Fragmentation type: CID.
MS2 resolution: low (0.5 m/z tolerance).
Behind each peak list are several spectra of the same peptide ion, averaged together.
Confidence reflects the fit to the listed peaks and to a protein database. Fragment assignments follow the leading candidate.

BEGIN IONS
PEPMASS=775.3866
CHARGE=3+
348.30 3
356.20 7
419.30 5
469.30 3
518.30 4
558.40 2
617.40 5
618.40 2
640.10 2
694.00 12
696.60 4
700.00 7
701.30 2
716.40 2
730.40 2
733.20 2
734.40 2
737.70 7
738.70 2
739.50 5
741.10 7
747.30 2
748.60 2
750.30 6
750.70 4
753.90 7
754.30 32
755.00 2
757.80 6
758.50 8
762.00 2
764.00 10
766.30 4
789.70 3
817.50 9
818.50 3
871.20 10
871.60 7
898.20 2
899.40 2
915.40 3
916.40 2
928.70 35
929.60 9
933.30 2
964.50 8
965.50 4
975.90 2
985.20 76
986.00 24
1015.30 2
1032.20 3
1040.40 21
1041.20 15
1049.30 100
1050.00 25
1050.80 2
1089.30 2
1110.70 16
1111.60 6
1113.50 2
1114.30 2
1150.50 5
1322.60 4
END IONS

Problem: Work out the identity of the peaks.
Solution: 734.40 [y6]; 558.40 [y9^2 +IMH]; 696.60 [y11^2 +LY]; 754.30 [y12^2 +D]; 789.70 [y13^2 +A]; 871.20 [y14^2 +Y]; 928.70 [y15^2 +D]; 985.20 [y16^2 +L]; 1049.30 [y17^2 +Q]; 356.20 [b3 +NLQ]; 469.30 [b4 +L]; 747.30 [b6 +DY]; 933.30 [b8 +AD]; 1322.60 [b11 +LYI]; 730.40 [b6-NH3]; 915.40 [b8-H2O]; 1040.40 [y17-H2O^2 or y17-NH3^2]; 916.40 [b8-H2O M+1]

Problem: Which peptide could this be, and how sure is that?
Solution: NLQLDYADLYIMHYPVPMK, probability 99%

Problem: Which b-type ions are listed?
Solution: b3, b4, b6, b8 and b11.